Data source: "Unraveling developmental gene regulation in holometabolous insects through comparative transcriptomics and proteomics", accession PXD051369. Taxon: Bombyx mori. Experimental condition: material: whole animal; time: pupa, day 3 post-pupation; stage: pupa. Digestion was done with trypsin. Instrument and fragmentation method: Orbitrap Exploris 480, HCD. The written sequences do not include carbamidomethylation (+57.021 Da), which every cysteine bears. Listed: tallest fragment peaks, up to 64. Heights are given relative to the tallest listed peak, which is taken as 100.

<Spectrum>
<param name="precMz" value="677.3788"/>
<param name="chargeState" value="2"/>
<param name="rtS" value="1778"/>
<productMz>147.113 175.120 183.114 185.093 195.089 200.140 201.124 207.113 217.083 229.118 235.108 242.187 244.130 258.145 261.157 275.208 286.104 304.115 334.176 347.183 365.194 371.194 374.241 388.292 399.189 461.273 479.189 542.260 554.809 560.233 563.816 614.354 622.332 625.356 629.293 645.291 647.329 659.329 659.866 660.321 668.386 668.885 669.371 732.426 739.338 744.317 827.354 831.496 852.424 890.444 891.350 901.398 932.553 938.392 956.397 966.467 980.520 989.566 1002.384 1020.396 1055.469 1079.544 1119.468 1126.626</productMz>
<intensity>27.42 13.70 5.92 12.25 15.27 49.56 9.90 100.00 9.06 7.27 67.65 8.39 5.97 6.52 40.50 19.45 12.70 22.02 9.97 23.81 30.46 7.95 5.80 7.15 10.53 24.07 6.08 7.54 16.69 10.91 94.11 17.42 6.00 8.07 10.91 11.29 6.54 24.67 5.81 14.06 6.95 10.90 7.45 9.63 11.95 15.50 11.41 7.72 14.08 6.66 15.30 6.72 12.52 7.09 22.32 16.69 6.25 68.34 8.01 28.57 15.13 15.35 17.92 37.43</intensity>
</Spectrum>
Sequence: NIHGTVSEQLKK
Certainty: near certain
Chemical formula: C58H100N18O19 | Monoisotopic mass: 1352.7412 Da | Backbone bonds with an ion: 7 of 11 | Protein match: Protein kinase domain-containing protein (101744568, A0A8R2AMK9) | Protein positions: 308-319 | Protein's organism: Bombyx mori | Neutral mass: 1352.743 Da | Stretches of unproven order: N1-I2, G4-T5, S7-Q9
Identified fragments: y1 147.113, a2 200.140, int(GTV) 258.145, y2 275.208, b3-H2O 347.183, b3 365.194, int(EQL) 371.194, y3 388.292, y10-H2O^2+ 554.809, y10^2+ 563.816, b6 622.332, y6 732.426, y7 831.496, b9 966.467, y9 989.566, b10 1079.544, y10 1126.626